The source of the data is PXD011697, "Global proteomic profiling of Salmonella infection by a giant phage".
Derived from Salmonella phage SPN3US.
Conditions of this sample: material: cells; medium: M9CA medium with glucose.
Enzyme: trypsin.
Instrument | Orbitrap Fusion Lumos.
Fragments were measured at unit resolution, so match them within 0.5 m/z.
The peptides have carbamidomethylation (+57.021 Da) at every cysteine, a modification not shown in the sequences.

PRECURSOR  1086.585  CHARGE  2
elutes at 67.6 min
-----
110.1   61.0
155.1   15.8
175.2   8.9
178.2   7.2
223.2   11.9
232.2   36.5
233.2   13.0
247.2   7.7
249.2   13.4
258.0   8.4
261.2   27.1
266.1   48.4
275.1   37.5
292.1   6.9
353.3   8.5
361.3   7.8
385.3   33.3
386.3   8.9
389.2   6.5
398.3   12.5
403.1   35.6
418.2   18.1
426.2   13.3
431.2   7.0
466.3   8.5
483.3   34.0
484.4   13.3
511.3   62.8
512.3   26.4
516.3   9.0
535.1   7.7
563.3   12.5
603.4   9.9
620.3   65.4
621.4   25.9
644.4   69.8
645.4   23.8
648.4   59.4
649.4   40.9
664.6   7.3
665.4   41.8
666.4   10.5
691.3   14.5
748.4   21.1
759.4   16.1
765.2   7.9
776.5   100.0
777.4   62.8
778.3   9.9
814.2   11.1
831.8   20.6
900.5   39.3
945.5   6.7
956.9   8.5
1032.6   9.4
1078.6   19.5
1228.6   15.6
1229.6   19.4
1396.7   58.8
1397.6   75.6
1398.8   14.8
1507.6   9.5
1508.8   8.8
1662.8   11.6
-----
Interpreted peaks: y1 +R at 175.2 | y2 +G at 232.2 | y3 +E at 361.3 | y4 +G at 418.2 | y6 +LL at 644.4 | y9 +SVD at 945.5 | y10 +S at 1032.6 | y12 +PV at 1228.6 | y14 +PA at 1396.7 | y16 2+ +HQ at 831.8 | y18 2+ +IH at 956.9 | b2 +LF at 261.2 | b4 +IH at 511.3 | b5 +H at 648.4 | b6 +Q at 776.5 | b14 2+ at 765.2 | a6 at 748.4 | y7 or b6-NH3 at 759.4 | imm(H) at 110.1 | b4 isotope at 512.3 | y6 isotope at 645.4 | b6 isotope at 777.4
ID: LFIHHQPAPVSSVDLLGEGR
Assignment confidence: near certain
Lower-ranked matches: none
Modified residues: none
Chemical formula: C98H154N28O28
Bonds covered: 12 of 19
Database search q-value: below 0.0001
Order not shown by the fragments: L1-F2, I3-H4, P7-A8, P9-V10, S12-D14